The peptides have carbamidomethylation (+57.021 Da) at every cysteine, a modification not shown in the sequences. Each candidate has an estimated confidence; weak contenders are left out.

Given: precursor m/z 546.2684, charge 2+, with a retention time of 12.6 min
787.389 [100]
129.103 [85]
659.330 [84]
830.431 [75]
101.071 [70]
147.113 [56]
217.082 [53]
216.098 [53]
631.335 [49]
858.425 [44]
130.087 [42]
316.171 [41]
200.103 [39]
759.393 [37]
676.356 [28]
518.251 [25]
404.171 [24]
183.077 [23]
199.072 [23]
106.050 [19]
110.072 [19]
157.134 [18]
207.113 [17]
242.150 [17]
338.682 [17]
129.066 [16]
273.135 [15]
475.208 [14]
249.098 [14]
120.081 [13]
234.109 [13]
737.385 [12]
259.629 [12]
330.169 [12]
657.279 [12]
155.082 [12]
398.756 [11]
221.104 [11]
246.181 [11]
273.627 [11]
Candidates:
1. SCRAALQAQS (0.99)
Modifications: only the fixed ones | Elemental formula: C42H74N16O16S | Precursor mass error: +3.0 ppm | Bonds covered: 7 of 9 | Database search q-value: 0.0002 | Protein match: Growth hormone-regulated TBC protein 1 (Grtp1, Q9D3N8) | Residues: 350-359 | Species: Mus musculus | Observed mass: 1090.522 Da | Order not fixed by the main ion series: S1-R3
Ions assigned:
101.071,imm. Q
106.050,y1+
216.098,y2-H2O+
217.082,y2-NH3+
234.109,y2+
273.627,b5++
330.169,b6++
404.171,b3+
475.208,b4+
631.335,a6+
659.330,b6+
759.393,a7+
787.389,b7+
830.431,a8+
858.425,b8+

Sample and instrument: Taxonomy: Mus musculus. Conditions of this sample: fraction: SAX fraction pH 11. Protein digestion was performed with trypsin. Peptide fragmentation: HCD.